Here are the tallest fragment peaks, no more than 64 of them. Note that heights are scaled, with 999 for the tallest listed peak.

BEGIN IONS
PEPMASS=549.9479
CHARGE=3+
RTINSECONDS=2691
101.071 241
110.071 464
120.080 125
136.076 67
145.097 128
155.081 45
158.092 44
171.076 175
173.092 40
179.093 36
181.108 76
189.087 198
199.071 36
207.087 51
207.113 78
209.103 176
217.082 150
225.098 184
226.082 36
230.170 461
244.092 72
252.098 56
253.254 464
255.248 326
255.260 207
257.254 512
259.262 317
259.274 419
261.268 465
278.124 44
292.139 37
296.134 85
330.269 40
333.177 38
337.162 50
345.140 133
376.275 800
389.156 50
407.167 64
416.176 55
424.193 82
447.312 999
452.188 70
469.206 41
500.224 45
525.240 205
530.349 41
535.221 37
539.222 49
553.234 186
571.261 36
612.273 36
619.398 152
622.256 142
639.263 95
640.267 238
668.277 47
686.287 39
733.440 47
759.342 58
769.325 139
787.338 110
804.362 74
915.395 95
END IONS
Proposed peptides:
#1 TDQAHSFQNATAK(+229.16), 0.99
Modified residues: a TMT 6/10/11-plex tag on K13 | Molecular formula: C67[13C]4H111N20[15N]O24 | Theoretical neutral mass: 1646.8215 Da | Precursor mass error: +0.2 ppm | Intensity explained: 62% | Bonds covered: 10 of 12 | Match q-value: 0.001 | Protein: Polypyrimidine tract-binding protein 1 (MGAL_10B090586, A0A8B6BKT4) | Protein's organism: Mytilus galloprovincialis | Neutral mass: 1646.822 Da | Order taken from the database: T1-D2, A10-T11
Fragment annotation: y1 (376.275) | y2 (447.312) | y4 (619.398) | y5 (733.440) | b2 (217.082) | b3 (345.140) | b4 (416.176) | b5 (553.234) | b6 (640.267) | b7 (787.338) | b8 (915.395) | y3-H2O (530.349) | b2-H2O (199.071) | b5-H2O (535.221) | b6-H2O (622.256) | b7-H2O (769.325) | a2 (189.087) | a5 (525.240) | a6 (612.273) | a7 (759.342) | AT-CO internal (145.097) | AT-H2O internal (155.081) | AT internal (173.092) | AH-CO internal (181.108) | HS-H2O internal (207.087) | AH internal (209.103) | HS internal (225.098) | DQ internal (244.092) | AHS-H2O internal (278.124) | AHS internal (296.134) | QAH internal (337.162) | QAHS internal (424.193) | DQAH internal (452.188) | HSFQ internal (500.224) | Q immonium (101.071) | H immonium (110.071) | F immonium (120.080) | intact tag (230.170)

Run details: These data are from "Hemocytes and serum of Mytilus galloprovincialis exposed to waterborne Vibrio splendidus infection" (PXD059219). Source organism: Mytilus galloprovincialis. Mediterranean mussels were challenged with waterborne Vibrio splendidus for 24 hours and hemolymph proteomes were compared with unchallenged controls. Hemocytes and serum were analysed separately, each as a TMT 10-plex of 5 control and 5 infected pools, fractionated into 8 high-pH fractions. Sample conditions: run type: fraction series; material: hemocytes; tmt mix: 5 control and 5 Vibrio splendidus infected pools; fraction: high pH fraction 3. Peptides were produced with trypsin as the protease. Tandem mass spectra were obtained on LTQ Orbitrap Elite.